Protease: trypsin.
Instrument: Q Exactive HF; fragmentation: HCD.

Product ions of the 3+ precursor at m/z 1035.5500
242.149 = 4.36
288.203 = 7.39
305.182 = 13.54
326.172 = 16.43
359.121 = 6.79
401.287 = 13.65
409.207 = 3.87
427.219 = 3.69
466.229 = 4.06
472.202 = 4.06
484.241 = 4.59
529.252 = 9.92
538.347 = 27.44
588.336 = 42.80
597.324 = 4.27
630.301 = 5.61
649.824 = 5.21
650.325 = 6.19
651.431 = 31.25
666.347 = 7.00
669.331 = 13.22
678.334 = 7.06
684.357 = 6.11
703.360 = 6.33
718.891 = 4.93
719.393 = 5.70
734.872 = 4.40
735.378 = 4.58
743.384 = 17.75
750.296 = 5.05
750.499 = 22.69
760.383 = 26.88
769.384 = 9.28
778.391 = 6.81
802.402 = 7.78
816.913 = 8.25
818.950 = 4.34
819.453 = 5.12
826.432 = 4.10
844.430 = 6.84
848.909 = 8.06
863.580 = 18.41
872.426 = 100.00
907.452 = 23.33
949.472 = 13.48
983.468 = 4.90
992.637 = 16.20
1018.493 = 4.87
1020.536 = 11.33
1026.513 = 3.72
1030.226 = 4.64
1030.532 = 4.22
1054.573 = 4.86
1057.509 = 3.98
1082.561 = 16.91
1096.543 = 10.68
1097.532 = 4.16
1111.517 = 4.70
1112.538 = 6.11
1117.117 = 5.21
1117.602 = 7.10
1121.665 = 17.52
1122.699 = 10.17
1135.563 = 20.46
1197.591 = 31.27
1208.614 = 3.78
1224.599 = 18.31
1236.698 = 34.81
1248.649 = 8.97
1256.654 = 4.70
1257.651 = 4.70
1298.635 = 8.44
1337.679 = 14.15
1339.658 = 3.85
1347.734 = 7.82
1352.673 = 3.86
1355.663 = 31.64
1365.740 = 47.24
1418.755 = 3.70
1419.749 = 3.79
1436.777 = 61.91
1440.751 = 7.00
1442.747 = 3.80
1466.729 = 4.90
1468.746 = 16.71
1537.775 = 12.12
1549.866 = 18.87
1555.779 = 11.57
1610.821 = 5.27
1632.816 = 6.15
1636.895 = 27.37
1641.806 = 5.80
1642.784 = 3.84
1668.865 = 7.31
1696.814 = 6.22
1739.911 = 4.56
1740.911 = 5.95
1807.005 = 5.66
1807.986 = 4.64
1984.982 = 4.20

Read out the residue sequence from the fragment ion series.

Taking the precursor at m/z 1035.5500 with its charge of 3+, we get a neutral mass of 3103.628 Da.

y ladder as read from the C-terminus, with water plus a proton (19.018) as the base:
y2 288.203: +269.185 = tentatively L/I + R, order unknown
y3 401.287: +113.084 = L/I
y4 538.347: +137.060 = H
y5 651.431: +113.084 = L/I
y6 750.499: +99.068 = V
y7 863.580: +113.081 = L/I
y8 992.637: +129.057 = E
y9 1121.665: +129.028 = E
y10 1236.698: +115.033 = D
y11 1365.740: +129.042 = E
y12 1436.777: +71.037 = A
y13 1549.866: +113.089 = L/I
y14 1636.895: +87.029 = S
y16 1807.005: +170.110 = tentatively A + V, or G + L/I, order unknown
Going from the last y ion to the whole peptide (MH+): 1297.63 = an unresolved gap

Reading from the N-terminal end, the b series starts at a proton (1.007):
b 529.252: +528.245 = an unresolved gap
b 630.301: +101.049 = T
b 743.384: +113.083 = L/I
b 872.426: +129.042 = E
b 1082.561: +210.135 = tentatively L/I + P, order unknown
b 1197.591: +115.030 = D
b 1298.635: +101.044 = T
b 1355.663: +57.028 = G
b 1468.746: +113.083 = L/I
b 1555.779: +87.033 = S
b 1668.865: +113.086 = L/I
b 1739.911: +71.046 = A

Result: {528.245}TLE{210.135}DTGLSLAEDEELVLHL{269.185}, incomplete where a mass is shown. I and L are not distinguished.

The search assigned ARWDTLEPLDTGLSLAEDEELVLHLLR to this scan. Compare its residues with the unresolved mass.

528.245 Da is ARWD, whose residues add up to 528.244.
210.135 Da is PL, whose residues add up to 210.137.
269.185 Da is LR, whose residues add up to 269.185.
Its calculated mass is 3103.619 Da, and the precursor gives 3103.628.

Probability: 0.99
Explained peaks:
- y2, 288.203
- internal-PLD, 326.172
- y3, 401.287
- internal-PLDT, 427.219
- internal-PLDTG, 484.241
- b4, 529.252
- y4, 538.347
- internal-PLDTGL, 597.324
- b5, 630.301
- b11^2, 649.824
- b11^2 13C, 650.325
- y5, 651.431
- b12-H2O^2, 669.331
- b12^2, 678.334
- y12^2, 718.891
- y12^2 13C, 719.393
- b13^2, 734.872
- b13^2 13C, 735.378
- b6, 743.384
- y6, 750.499
- b14-H2O^2, 769.384
- b14^2, 778.391
- y14^2, 818.950
- y14^2 13C, 819.453
- a7, 844.430
- y7, 863.580
- b7, 872.426
- y8, 992.637
- a9, 1054.573
- b9, 1082.561
- y20^2, 1117.117
- y9, 1121.665
- b10, 1197.591
- y10, 1236.698
- b11, 1298.635
- y11-H2O, 1347.734
- b24^2, 1352.673
- b12, 1355.663
- y11, 1365.740
- y12-H2O, 1418.755
- y12-NH3, 1419.749
- y12, 1436.777
- a13, 1440.751
- b13, 1468.746
- b14-H2O, 1537.775
- y13, 1549.866
- b14, 1555.779
- y14, 1636.895
- b15, 1668.865
- b16, 1739.911
- b16 13C, 1740.911
- y16, 1807.005